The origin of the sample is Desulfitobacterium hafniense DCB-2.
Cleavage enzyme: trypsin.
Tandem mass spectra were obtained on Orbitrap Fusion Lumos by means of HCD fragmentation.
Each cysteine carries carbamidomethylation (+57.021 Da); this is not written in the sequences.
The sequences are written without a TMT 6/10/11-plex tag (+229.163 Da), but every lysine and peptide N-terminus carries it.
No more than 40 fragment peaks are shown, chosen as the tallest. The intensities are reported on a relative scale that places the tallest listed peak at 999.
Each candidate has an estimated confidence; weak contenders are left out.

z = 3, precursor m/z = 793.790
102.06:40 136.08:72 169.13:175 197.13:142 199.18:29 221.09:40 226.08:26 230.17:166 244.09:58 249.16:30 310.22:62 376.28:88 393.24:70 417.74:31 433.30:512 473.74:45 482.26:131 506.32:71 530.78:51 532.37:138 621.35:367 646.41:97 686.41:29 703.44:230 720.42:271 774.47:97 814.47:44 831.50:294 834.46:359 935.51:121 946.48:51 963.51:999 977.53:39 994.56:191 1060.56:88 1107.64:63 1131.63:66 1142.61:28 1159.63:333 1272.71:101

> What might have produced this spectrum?
YIDVNEPVIIYGAGNVGK, very high, 99%

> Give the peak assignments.
376.28 is y1 +K, 433.30 is y2 +G, 532.37 is y3 +V, 646.41 is y4 +N, 703.44 is y5 +G, 774.47 is y6 +A, 831.50 is y7 +G, 994.56 is y8 +Y, 1107.64 is y9 +I, 393.24 is b1 +Y, 506.32 is b2 +I, 621.35 is b3 +D, 720.42 is b4 +V, 834.46 is b5 +N, 963.51 is b6 +E, 1060.56 is b7 +P, 1159.63 is b8 +V, 1272.71 is b9 +I, 686.41 is y5-17, 814.47 is y7-17, 977.53 is y8-17, 946.48 is b6-17, 1142.61 is b8-17, 935.51 is a6, 1131.63 is a8, 169.13 is int PV-28, 197.13 is int PV, 221.09 is int YG, 226.08 is int NE-18, 244.09 is int NE, 310.22 is int PVI, 102.06 is imm. E, 136.08 is imm. Y, 230.17 is cleaved tag

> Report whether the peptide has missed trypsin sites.
Zero missed sites.